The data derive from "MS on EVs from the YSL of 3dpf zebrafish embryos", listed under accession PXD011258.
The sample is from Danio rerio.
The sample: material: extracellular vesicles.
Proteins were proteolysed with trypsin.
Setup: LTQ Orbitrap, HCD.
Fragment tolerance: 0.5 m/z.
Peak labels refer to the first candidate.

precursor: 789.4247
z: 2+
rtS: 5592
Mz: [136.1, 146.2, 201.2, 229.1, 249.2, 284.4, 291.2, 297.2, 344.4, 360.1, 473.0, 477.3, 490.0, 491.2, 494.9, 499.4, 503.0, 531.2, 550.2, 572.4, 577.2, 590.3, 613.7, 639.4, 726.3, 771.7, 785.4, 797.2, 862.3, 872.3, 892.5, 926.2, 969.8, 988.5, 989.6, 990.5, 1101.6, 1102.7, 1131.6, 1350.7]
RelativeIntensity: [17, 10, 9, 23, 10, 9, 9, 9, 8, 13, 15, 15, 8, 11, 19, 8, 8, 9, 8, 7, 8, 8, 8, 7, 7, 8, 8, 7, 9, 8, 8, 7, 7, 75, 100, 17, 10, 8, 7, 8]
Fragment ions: 291.2 y3+ +SGK; 988.5 y10+; 494.9 y10++; 1101.6 y11+ +L; 229.1 b2+ +VE; 477.3 b4+ +FT; 590.3 b5+ +L; 572.4 b5-H2O+; 726.3 b7-H2O+; 201.2 a2+; 1102.7 y11+ 13C
Call: VEFTLPGTTEVISGK
Estimated probability: 90%
Elemental formula: C71H116N16O24 | Monoisotopic mass: 1576.8348 Da | Share of listed intensity explained: 35% | Bonds covered: 4 of 14 | Protein match: Apolipoprotein B-100 (apoba, A0A8N7T7N7) | Residues: 4222-4236 | Neutral mass: 1576.835 Da | Stretches of unproven order: V1-E2, F3-T4, P6-I12, S13-K15